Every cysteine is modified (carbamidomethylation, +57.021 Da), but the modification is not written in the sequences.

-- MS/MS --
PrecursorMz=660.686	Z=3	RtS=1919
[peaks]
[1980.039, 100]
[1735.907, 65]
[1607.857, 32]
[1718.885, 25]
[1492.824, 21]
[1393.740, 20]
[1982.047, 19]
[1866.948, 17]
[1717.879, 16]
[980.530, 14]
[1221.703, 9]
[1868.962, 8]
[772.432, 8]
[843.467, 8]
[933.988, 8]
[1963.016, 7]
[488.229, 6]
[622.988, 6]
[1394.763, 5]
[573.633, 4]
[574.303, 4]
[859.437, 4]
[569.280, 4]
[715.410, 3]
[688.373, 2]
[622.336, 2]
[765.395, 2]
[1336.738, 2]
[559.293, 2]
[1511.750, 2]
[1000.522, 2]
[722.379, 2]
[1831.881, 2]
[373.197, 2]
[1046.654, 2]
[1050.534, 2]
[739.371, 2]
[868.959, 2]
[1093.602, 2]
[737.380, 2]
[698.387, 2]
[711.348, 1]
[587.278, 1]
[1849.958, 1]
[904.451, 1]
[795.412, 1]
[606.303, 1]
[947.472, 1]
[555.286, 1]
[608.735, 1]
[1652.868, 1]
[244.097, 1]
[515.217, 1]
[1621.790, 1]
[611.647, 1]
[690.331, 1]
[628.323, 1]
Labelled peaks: 1980.039 = precursor, 1735.907 = y16, 1607.857 = y15, 1718.885 = y16-NH3, 1492.824 = y14, 1393.740 = y13, 1866.948 = y17, 1717.879 = b16-NH3, 980.530 = y9, 1221.703 = y11, 772.432 = y7, 843.467 = y8, 933.988 = y17^2, 622.988 = y17^3, 859.437 = b16-NH3^2, 569.280 = b10^2, 715.410 = y6, 688.373 = y13-H2O^2, 1336.738 = y12, 559.293 = a5, 1000.522 = b9, 373.197 = b3, 1093.602 = y10, 698.387 = y6-NH3, 587.278 = b5, 1849.958 = y17-NH3, 795.412 = y15-H2O^2, 1621.790 = b15, 690.331 = b13^2
Ranking:
#1 LMQDVGDKLHAGNIELAR - 0.99
Mods: none; Theoretical neutral mass: 1979.0258 Da; Observed mass: 1979.036 Da

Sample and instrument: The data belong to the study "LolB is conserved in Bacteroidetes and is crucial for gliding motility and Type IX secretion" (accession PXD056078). This one is from Flavobacterium johnsoniae. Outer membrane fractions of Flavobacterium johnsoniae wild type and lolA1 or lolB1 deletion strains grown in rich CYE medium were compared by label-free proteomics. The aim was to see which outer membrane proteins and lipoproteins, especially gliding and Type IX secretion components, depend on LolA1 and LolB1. Cleaved with trypsin. Spectra were acquired on timsTOF Pro.